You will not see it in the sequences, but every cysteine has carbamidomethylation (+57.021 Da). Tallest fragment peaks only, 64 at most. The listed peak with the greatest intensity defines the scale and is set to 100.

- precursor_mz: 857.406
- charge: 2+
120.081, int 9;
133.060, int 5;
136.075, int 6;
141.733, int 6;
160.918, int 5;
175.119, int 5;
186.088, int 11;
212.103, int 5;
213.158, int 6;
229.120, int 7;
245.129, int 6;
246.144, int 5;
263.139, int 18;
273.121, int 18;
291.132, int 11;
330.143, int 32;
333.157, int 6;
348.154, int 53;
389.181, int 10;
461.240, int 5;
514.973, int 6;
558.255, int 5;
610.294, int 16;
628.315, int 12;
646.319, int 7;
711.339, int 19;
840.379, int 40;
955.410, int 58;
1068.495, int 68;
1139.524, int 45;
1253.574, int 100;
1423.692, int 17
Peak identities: y1 = 175.119, y5 = 610.294, y6 = 711.339, y7 = 840.379, y8 = 955.410, y9 = 1068.495, y10 = 1139.524, y11 = 1253.574, y13 = 1423.692, b2 = 291.132, b3 = 348.154, b4 = 461.240, b6 = 646.319, b2-H2O = 273.121, b3-H2O = 330.143, b5-NH3 = 558.255, b6-H2O = 628.315, a2 = 263.139, internal NA = 186.088, internal LD = 229.120, imm. F = 120.081, imm. Y = 136.075
Assignment: (ac)-TFGINALDETSGYQR
Certainty: favoured, 80%
Other contenders: something else (outside chance, 20%)

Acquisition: organism=Flavobacterium johnsoniae. Conditions of this sample: strain: CJ1827 (streptomycin-resistant derivative of ATCC 17061); material: cell lysate; medium: Casitone Yeast Extract (CYE); extract: anti-GFP co-immunoprecipitation after DSSO cross-linking. Protease for the digest: trypsin. Tandem mass spectra were obtained on Q Exactive Plus. Peaks come from MaxQuant's processed lists, in which most multiply charged fragments are given as 1+.